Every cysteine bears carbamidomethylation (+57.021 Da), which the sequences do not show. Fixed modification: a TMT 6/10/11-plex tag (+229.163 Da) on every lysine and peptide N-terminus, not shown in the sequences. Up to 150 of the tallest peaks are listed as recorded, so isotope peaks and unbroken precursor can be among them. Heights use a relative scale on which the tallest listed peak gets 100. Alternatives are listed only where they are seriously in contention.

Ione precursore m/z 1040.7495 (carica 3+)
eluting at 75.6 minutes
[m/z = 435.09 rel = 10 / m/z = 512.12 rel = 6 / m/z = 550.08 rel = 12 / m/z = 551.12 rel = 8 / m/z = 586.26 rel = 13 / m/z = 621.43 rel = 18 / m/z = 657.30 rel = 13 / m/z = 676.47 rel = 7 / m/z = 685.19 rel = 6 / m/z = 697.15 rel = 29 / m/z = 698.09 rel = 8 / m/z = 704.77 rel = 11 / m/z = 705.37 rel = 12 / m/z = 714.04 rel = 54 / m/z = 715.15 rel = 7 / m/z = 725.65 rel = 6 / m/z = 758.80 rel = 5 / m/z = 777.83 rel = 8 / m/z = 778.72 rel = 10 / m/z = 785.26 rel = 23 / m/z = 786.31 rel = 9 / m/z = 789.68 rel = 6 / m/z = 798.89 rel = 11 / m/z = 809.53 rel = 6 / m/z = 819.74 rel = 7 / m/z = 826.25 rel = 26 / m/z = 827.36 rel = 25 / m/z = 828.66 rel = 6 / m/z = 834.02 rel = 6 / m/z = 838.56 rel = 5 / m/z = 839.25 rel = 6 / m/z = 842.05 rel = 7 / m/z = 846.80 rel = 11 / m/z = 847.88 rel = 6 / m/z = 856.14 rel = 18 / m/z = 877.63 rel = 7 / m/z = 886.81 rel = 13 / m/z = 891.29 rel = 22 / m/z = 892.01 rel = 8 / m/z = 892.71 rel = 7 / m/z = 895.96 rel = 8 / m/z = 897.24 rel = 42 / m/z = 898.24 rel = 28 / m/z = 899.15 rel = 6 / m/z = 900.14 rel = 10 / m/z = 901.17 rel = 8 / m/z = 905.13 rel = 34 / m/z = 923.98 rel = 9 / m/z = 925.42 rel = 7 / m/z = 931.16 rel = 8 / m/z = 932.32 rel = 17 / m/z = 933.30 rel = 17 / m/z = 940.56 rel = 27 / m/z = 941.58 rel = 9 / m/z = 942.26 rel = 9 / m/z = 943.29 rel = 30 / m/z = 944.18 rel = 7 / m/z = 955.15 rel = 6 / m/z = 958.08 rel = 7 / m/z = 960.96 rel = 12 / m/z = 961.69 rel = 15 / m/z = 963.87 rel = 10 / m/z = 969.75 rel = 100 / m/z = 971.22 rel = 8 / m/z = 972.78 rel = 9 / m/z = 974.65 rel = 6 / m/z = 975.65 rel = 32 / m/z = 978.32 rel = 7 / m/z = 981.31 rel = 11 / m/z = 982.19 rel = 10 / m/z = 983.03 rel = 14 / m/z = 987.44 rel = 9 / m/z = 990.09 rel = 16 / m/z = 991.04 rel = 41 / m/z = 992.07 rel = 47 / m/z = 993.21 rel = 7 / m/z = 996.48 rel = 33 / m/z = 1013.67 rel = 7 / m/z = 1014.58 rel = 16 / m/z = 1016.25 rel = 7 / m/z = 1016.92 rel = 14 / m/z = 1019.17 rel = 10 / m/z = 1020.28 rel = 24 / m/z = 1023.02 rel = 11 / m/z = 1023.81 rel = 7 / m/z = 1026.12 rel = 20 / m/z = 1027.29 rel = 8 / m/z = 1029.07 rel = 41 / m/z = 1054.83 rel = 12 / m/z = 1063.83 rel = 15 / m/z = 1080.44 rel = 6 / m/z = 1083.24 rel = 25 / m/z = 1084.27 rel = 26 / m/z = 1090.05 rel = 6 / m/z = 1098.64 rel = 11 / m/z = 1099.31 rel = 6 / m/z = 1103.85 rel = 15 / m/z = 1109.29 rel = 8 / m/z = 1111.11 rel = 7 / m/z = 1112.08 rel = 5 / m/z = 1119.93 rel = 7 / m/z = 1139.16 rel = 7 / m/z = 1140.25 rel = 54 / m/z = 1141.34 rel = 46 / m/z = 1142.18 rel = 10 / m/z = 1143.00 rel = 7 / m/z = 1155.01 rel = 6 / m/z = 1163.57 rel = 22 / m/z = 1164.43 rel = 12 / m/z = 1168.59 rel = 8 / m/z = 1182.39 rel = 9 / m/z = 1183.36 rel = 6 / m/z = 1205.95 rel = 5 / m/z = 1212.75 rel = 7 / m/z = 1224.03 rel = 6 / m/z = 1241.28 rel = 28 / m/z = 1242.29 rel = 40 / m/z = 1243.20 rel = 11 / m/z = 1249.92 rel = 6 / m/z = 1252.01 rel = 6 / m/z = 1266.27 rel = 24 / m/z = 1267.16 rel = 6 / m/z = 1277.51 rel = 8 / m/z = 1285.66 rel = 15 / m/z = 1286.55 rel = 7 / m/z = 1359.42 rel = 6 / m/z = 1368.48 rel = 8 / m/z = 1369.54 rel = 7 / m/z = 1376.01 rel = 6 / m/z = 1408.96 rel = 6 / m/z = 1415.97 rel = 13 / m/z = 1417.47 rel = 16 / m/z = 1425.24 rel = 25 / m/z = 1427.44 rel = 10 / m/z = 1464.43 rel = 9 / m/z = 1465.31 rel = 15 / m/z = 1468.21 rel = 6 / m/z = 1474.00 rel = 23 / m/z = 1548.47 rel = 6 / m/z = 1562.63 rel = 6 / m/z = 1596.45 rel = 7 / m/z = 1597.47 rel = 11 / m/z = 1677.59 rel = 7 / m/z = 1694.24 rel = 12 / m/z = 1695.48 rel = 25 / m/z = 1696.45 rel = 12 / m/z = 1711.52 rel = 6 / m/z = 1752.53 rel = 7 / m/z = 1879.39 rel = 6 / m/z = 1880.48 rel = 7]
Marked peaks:
* 435.09 = y3
* 550.08 = y4
* 697.15 = y5
* 826.25 = y6
* 897.24 = y7
* 1026.12 = y8
* 1083.24 = y9
* 1140.25 = y10
* 1241.28 = y11
* 685.19 = y13²⁺
* 714.04 = y14²⁺
* 828.66 = y16²⁺
* 969.75 = y18²⁺
* 1168.59 = y21²⁺
* 586.26 = b3
* 657.30 = b4
* 785.26 = b5
* 900.14 = b6
* 1182.39 = b8
* 1464.43 = b10
* 1694.24 = b12
* 905.13 = b14²⁺
* 1879.39 = b15
* 940.56 = b15²⁺
* 991.04 = b16²⁺
* 1019.17 = b17²⁺
* 1285.66 = b22²⁺
* 978.32 = y19-H3PO4²⁺
* 1084.27 = b8-H3PO4
* 1596.45 = b12-H3PO4
* 891.29 = b15-H3PO4²⁺
* 1163.57 = b21-H3PO4²⁺
* 698.09 = y5 isotope
* 786.31 = b5 isotope
* 898.24 = y7 isotope
* 1141.34 = y10 isotope
* 1880.48 = b15 isotope
Peptide: VQEAQDS[Phospho]DS[Phospho]DTEGGATGGEAEM[Oxidation]DFLR
Confidence in the match: 0.45
Other candidates: VQEAQDS[Phospho]DSDT[Phospho]EGGATGGEAEM[Oxidation]DFLR (confidence 0.25); VQEAQDSDS[Phospho]DT[Phospho]EGGATGGEAEM[Oxidation]DFLR (confidence 0.25)
Source protein: NAD-dependent protein deacetylase sirtuin-2 (Sirt2, Q8VDQ8)
Location: 17-42
Protein's organism: Mus musculus
Neutral mass: 3119.227 Da

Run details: The specimen is from Mus musculus. Proteolysis: trypsin. These are CID spectra. Fragment masses are of low resolution, good to about 0.5 m/z.